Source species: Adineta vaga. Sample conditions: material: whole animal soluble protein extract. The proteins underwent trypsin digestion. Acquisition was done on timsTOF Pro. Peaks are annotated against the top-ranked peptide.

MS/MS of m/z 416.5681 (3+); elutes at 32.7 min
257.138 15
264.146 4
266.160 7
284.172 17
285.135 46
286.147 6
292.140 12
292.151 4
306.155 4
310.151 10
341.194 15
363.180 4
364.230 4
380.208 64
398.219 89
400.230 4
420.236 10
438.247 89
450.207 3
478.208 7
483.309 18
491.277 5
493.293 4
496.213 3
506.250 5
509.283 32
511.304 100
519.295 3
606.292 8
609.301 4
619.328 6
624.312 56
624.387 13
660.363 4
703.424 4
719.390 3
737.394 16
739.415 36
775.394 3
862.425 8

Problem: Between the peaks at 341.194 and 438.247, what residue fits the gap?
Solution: Observed 97.053, residue mass 97.053, matched to proline (P).

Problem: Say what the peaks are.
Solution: y2 +HK (284.17) | y3 +G (341.19) | y4 +P (438.25) | y5 +A (509.28) | y6 +D (624.31) | y7 +L (737.39) | b2 +HF (285.14) | b3 +I (398.22) | b4 +I (511.30) | b5 +L (624.39) | b6 +D (739.42) | y2-H2O (266.16) | y4-H2O (420.24) | y7-H2O (719.39) | b3-H2O (380.21) | b4-H2O (493.29) | a2 (257.14) | a4 (483.31) | PGH internal (292.14) | APGH internal (363.18)

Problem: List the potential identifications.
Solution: {"HFIILDAPGHK": "99%"}

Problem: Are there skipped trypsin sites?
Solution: No missed cleavages.